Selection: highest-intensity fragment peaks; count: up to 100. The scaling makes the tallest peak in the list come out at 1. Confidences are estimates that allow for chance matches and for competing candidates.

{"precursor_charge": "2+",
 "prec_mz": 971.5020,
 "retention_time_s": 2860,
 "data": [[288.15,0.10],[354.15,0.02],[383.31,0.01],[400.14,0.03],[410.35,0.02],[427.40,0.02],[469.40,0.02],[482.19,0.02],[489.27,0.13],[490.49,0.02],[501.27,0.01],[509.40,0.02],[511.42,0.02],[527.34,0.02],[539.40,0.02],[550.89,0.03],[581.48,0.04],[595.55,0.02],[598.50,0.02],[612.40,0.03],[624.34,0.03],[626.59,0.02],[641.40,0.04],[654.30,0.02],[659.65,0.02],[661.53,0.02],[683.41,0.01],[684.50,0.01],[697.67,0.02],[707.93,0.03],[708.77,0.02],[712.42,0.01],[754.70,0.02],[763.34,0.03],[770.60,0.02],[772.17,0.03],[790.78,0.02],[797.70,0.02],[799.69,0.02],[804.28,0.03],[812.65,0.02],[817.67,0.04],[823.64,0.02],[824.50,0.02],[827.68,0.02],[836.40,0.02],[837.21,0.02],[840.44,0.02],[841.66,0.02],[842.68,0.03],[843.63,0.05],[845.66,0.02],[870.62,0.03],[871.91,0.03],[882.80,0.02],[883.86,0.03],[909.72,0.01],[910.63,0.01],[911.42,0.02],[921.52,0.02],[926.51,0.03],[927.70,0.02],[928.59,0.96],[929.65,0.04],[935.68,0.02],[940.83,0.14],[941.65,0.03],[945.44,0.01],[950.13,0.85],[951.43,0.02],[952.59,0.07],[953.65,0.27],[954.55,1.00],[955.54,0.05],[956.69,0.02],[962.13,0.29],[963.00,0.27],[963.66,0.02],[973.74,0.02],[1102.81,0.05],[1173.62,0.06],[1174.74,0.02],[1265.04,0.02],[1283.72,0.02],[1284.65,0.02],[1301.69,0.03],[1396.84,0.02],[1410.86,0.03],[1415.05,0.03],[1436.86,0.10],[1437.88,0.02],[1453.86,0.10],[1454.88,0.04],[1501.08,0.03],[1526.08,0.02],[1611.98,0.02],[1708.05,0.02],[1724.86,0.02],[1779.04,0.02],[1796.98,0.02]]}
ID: [Carbamyl]-GVAEQLQAEGVRGDTGIAK
How sure: 80%
Peaks accounted for: 489.27 y5 | 661.53 y7 | 817.67 y8 | 973.74 y10 | 1102.81 y11 | 1173.62 y12 | 1301.69 y13 | 707.93 y14^2 | 772.17 y15^2 | 400.14 b4 | 641.40 b6 | 840.44 b8 | 1453.86 b14 | 1283.72 y13-18 | 1284.65 y13-17 | 624.34 b6-17 | 951.43 b9-18 | 952.59 b9-17 | 1436.86 b14-17 | 962.13 precursor-18^2 | 1174.74 y12+i | 1437.88 b14-17+i | 1454.88 b14+i

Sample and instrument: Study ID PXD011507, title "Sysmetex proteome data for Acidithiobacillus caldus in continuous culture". This sample is of Acidithiobacillus caldus origin. Recorded for this sample: strain: DSM 8584; genome: GCF_000175575.2; setting: axenic continuous culture, 38 °C; medium: Mackintosh basal salt medium with 5 mM potassium tetrathionate, pH 2.0. Cleavage enzyme: trypsin. Data were collected with CID fragmentation on LTQ Orbitrap Elite. Expect fragment mass errors of up to 0.5 m/z.